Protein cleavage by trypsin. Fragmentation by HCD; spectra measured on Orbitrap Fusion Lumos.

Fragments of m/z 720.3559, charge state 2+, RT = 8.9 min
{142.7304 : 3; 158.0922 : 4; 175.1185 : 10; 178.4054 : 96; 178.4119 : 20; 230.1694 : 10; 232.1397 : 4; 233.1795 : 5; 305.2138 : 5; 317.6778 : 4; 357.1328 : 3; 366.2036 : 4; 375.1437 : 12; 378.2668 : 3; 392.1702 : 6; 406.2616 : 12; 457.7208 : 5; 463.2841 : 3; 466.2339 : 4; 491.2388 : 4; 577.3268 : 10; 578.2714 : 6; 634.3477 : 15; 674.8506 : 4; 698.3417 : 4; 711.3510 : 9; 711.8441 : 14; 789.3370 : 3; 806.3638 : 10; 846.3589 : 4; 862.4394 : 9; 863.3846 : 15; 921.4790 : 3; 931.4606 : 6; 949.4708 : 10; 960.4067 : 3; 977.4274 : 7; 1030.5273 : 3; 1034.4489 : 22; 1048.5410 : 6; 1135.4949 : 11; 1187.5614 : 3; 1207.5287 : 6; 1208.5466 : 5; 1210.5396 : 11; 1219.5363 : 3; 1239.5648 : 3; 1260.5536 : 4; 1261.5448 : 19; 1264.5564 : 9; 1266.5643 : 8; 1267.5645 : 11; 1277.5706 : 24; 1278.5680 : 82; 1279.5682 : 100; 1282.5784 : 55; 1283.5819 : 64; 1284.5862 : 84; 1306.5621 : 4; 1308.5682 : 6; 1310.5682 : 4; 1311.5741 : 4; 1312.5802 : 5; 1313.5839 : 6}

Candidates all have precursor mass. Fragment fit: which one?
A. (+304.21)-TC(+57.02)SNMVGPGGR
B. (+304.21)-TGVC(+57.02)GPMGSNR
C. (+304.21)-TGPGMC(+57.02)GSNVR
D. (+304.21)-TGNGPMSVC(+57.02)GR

Choose D, (+304.21)-TGNGPMSVC(+57.02)GR.

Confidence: 99%
Identified fragments: 158.0922: y1-NH3; 175.1185: y1; 232.1397: y2; 305.2138: tag ion; 375.1437: y3-NH3; 378.2668: a1; 392.1702: y3; 406.2616: b1; 463.2841: b2; 491.2388: y4; 577.3268: b3; 578.2714: y5; 634.3477: b4; 711.3510: p-H2O++; 711.8441: p-NH3++; 789.3370: y7-NH3; 806.3638: y7; 846.3589: y8-NH3; 862.4394: b6; 863.3846: y8; 921.4790: a7; 931.4606: b7-H2O; 949.4708: b7; 960.4067: y9-NH3; 977.4274: y9; 1030.5273: b8-H2O; 1034.4489: y10; 1048.5410: b8